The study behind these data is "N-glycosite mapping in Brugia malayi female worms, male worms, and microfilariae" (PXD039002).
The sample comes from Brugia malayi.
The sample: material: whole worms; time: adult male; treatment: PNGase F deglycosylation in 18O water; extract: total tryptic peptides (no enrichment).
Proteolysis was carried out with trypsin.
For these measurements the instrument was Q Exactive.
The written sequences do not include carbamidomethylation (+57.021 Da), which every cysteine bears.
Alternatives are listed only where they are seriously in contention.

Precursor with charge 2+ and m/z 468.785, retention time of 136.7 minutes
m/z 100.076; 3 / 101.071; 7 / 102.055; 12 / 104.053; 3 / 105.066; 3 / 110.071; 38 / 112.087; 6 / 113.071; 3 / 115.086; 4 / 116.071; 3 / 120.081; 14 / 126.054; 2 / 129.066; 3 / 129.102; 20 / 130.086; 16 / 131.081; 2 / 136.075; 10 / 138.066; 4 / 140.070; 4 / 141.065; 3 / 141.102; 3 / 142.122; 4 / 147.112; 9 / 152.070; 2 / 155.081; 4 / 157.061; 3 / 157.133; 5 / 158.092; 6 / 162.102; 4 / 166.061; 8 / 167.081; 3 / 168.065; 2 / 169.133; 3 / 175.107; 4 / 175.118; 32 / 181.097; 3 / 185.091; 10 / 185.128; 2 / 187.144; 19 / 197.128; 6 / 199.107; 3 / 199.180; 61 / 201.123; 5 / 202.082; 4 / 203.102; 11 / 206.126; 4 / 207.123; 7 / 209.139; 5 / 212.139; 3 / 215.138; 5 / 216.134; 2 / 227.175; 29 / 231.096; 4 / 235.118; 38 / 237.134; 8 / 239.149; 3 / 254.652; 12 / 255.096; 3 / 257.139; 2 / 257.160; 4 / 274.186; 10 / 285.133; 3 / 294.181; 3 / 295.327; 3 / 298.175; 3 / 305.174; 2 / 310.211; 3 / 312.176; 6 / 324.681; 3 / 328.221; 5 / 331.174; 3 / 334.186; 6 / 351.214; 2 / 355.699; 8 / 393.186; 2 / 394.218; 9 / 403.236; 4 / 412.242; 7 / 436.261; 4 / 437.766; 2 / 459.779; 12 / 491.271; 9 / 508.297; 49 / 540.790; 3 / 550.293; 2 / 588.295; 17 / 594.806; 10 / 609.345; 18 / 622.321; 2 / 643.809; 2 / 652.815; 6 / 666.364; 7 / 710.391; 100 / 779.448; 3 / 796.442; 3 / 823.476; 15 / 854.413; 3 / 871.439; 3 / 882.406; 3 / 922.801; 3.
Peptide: ILTTPHVR - 0.98
Mods: none
Calculated mass: 935.5553 Da
Share of listed intensity explained: 65%
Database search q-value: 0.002
Neutral mass: 935.555 Da
Marked peaks: 710.391 is y6; 199.180 is a2; 508.297 is y4; 110.071 is immonium H; 235.118 is int. PH; 175.118 is y1; 227.175 is b2; 187.144 is int. LT-CO; 609.345 is y5; 823.476 is y7; 254.652 is y4^2+; 459.779 is p-H2O^2+; 203.102 is int. TT; 185.091 is int. TT-H2O; 274.186 is y2; 394.218 is y3-NH3; 491.271 is y4-NH3; 237.134 is int. HV; 355.699 is y6^2+; 207.123 is int. PH-CO; 412.242 is y7^2+; 334.186 is int. PHV; 158.092 is y1-NH3; 197.128 is int. LT-H2O; 112.087 is immonium R-NH3; 209.139 is int. HV-CO; 328.221 is b3; 215.138 is int. LT; 257.160 is y2-NH3; 403.236 is y7-H2O^2+; 175.107 is int. TT-CO; 310.211 is b3-H2O; 199.107 is int. TP; 181.097 is int. TP-H2O; 305.174 is y5^2+